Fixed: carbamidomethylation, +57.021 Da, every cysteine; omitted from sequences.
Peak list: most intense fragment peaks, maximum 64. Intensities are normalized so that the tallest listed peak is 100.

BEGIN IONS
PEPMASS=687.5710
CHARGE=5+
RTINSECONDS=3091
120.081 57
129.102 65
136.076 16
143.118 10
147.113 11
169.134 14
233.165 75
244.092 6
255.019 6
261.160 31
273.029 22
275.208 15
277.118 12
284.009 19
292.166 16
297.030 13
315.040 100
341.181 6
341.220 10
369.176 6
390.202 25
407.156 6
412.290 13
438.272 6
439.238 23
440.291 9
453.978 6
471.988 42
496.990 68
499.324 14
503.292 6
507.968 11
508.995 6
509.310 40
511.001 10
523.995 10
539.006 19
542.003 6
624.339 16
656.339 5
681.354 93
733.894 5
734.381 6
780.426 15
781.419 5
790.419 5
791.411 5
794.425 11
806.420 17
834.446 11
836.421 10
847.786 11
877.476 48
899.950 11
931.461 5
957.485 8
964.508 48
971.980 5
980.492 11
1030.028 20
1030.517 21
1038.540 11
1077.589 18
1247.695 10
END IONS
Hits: {"LFELAKDYMNGTGRYTVVKGIISPVGDAYKK": 0.99}
Elemental formula: C157H249N39O45S
Calculated mass: 3432.8115 Da
Share of listed intensity explained: 57%
Bonds covered: 16 of 30
Protein match: Nicotinamide/nicotinic acid mononucleotide adenylyltransferase 1 (NMNAT1, Q9HAN9)
Residues: 27-57
Taxon: Homo sapiens
Precursor neutral mass: 3432.819 Da
Annotation: 147.11 [y1], 275.21 [y2], 438.27 [y3], 509.31 [y4], 624.34 [y5], 681.35 [y6], 341.18 [y6^2], 780.43 [y7], 877.48 [y8], 439.24 [y8^2], 964.51 [y9], 1077.59 [y10], 1247.70 [y12], 261.16 [b2], 390.20 [b3], 503.29 [b4], 980.49 [b8], 1030.03 [b18^2], 129.10 [y1-H2O], 971.98 [b17-NH3^2], 233.17 [a2], 244.09 [internal-GDA], 277.12 [internal-FE], 292.17 [internal-YK], 369.18 [internal-PVGD], 407.16 [internal-GDAY], 412.29 [internal-KGII], 120.08 [immonium F], 136.08 [immonium Y]

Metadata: Species: Homo sapiens. The digest was prepared with trypsin. These are HCD spectra.